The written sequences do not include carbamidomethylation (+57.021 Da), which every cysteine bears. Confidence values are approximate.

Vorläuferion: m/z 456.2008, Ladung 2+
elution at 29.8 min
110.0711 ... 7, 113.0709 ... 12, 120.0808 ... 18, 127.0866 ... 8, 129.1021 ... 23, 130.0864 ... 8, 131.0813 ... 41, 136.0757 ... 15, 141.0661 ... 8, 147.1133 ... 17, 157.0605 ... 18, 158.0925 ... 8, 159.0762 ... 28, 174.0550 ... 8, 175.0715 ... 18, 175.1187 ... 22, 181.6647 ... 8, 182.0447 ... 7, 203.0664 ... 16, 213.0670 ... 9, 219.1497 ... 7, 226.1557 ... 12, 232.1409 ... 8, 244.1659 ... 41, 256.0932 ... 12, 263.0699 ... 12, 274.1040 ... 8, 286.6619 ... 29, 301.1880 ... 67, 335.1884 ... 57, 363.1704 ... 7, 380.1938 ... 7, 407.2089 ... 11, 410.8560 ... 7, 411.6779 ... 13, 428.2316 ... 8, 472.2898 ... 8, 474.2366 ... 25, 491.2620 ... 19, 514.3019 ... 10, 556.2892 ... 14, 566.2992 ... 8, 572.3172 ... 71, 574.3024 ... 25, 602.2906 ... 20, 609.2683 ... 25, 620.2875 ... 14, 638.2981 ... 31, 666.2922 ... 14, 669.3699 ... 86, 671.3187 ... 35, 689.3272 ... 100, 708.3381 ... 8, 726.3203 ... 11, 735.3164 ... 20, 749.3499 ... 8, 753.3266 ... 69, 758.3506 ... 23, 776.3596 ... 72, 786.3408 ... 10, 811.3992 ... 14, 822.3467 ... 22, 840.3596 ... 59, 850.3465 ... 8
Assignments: 666.29 is y5, 753.33 is y6 +S, 840.36 is y7 +S, 159.08 is b2 +AS, 735.32 is y6-18, 822.35 is y7-18, 141.07 is b2-18, 131.08 is a2
Plausible peptides:
1. ASSWVTCT: 55%
2. DSVSDTMR at M+1: 10%
3. other: 35%
Different peptides fit this precursor.

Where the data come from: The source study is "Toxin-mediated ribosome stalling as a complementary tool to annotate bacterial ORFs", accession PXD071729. The material is from Mycobacterium tuberculosis H37Rv. Proteolytic enzyme: trypsin. For these measurements the instrument was Orbitrap Eclipse.